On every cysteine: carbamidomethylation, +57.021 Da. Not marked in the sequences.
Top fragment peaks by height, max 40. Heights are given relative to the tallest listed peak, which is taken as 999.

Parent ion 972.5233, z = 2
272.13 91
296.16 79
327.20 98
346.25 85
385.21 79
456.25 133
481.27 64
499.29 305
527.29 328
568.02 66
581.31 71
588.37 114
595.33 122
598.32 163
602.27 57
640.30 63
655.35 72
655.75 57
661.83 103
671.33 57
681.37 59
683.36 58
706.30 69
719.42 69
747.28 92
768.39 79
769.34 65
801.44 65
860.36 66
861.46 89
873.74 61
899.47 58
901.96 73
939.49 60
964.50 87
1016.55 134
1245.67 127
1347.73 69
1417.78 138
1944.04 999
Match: AAEALAATSAAEAVEELKAK (99%)
Modifications: none
Formula: C83H142N22O31
Error: +5.6 ppm
Intensity explained: 63%
Cleavages seen: 10 of 19
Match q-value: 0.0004
Protein match: Flagellar radial spoke protein 2 (RSP2, Q6UBQ3)
Species: Chlamydomonas reinhardtii
Observed mass: 1943.032 Da
Residues whose order the peaks leave open: A1-E3, S9-A11, E12-E15, E16-L17, K18-A19
Assignments: 1944.04 -> prec, 527.29 -> b6, 499.29 -> a6, 598.32 -> b7, 1417.78 -> y14, 1016.55 -> y9, 456.25 -> b5, 1245.67 -> y12, 588.37 -> y5, 272.13 -> b3, 346.25 -> y3, 385.21 -> internal AEAL, 768.39 -> b9-H2O, 801.44 -> y16²⁺, 681.37 -> b8-H2O, 899.47 -> b19²⁺

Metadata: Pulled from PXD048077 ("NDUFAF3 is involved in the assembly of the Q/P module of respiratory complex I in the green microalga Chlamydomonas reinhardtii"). Species: Chlamydomonas reinhardtii. Purified mitochondria lysed in DDM/Triton buffer; FLAG or Protein G (anti-TYKY) immunoprecipitation; eluates reduced, alkylated, trypsin digested; nanoElute 2 on Aurora C18 column, 70 min gradient, TIMS-TOF Pro 2, DDA. Conditions of this sample: material: purified mitochondria; extract: immunoprecipitation eluate. The proteins were cleaved with trypsin. These spectra were measured on Q Exactive.